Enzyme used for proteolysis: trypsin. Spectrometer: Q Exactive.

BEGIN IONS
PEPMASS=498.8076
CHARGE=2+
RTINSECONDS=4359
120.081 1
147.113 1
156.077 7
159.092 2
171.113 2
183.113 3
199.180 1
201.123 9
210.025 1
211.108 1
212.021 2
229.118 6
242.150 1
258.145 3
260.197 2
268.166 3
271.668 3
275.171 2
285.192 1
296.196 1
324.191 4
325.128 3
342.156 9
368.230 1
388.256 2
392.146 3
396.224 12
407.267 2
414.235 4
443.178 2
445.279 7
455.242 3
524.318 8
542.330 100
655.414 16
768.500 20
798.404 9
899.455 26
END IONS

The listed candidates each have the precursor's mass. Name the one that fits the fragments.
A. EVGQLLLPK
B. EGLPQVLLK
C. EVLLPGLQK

C: EVLLPGLQK.

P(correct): 99%
Fragment annotation:
147.113: y1
275.171: y2
388.256: y3
445.279: y4
542.330: y5
271.668: y5 2+
655.414: y6
768.500: y7
229.118: b2
258.145: y2-NH3
211.108: b2-H2O
324.191: b3-H2O
201.123: a2
171.113: int. GL
242.150: int. LQ
268.166: int. LPG
396.224: int. PGLQ